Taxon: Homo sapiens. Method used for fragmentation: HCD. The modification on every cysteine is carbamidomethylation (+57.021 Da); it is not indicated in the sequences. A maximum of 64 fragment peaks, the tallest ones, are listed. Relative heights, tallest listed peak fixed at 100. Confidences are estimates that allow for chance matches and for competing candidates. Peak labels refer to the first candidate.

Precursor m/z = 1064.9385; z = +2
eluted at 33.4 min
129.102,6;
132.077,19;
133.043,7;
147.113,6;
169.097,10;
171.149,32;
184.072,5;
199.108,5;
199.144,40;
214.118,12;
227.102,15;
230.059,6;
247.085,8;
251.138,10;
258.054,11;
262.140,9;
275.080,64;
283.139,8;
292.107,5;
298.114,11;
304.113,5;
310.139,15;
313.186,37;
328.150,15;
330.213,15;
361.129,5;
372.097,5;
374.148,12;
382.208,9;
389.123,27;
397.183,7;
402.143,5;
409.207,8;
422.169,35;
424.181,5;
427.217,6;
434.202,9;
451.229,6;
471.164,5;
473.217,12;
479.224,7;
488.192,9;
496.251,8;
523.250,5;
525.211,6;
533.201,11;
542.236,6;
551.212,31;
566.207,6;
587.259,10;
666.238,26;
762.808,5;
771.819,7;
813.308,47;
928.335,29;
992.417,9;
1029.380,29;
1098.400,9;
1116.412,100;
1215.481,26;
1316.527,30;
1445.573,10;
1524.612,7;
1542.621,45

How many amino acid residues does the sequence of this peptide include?
Number of residues: 18.

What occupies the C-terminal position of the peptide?
Lysine, K.

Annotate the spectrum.
1116.412 y9, 275.080 internal NC, 813.308 y6, 1542.621 y13, 199.144 b2, 313.186 b3, 422.169 y3, 171.149 a2, 551.212 y4, 1316.527 y11, 928.335 y7, 1029.380 y8, 389.123 internal NCN, 666.238 y5, 1215.481 y10, 328.150 internal PET, 310.139 internal PET-H2O, 227.102 internal PE, 374.148 internal VNC, 214.118 internal VN, 473.217 b4, 533.201 y4-H2O, 1445.573 y12, 587.259 b5, 488.192 internal VNCN, 262.140 y2, 1098.400 y9-H2O, 247.085 internal NC-CO, 1524.612 y13-H2O, 133.043 immonium C(cam), 771.819 y13++, 427.217 internal PETV, 129.102 y1-H2O, 147.113 y1, 199.108 internal PE-CO, 762.808 y13-H2O++, 304.113 internal STD

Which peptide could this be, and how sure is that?
VVNCNPETVSTDFDECDK, 99%

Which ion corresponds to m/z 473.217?
Assignment for m/z 473.217: b4, i.e. the first 4 residues (VVNC), charge 1+.

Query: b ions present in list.
b2, b3, b4 and b5.

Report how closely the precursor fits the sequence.
The calculated m/z equals 1064.9435; accordingly, the error equals -4.7 ppm.